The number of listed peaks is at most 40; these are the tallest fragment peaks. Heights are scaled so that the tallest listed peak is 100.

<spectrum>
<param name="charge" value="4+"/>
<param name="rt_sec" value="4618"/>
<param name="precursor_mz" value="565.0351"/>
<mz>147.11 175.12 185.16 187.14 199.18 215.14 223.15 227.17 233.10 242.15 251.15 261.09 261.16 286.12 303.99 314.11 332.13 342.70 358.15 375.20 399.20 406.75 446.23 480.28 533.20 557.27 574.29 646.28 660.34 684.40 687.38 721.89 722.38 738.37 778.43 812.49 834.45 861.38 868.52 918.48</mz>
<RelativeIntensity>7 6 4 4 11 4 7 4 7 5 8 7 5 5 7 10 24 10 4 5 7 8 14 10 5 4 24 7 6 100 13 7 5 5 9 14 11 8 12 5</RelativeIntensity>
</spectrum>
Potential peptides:
1. TMAFKQMEQISQFLQAAER [0.90]
Mods: none | Calculated monoisotopic mass: 2256.1031 Da | Mass error: +3.6 ppm | Cleavages seen: 7 of 18 | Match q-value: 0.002 | Protein: Transgelin-2 (TAGLN2, Q5E9F5) | Taxon: Bos taurus | Measured neutral mass: 2256.111 Da | Termini: one end was not made by the enzyme | Order not shown by the fragments: T1-M2, A3-Q12, A17-E18
Interpreted peaks:
y1	175.12
b2	233.10
b3-H2O	286.12
y3	375.20
y4	446.23
y5-NH3	557.27
y5	574.29
y6	687.38
y7	834.45

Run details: Organism(s): Bos taurus. Experimental condition: material: testes parenchyma. enzyme=trypsin. Acquisition details: instrument Q Exactive, fragmentation HCD.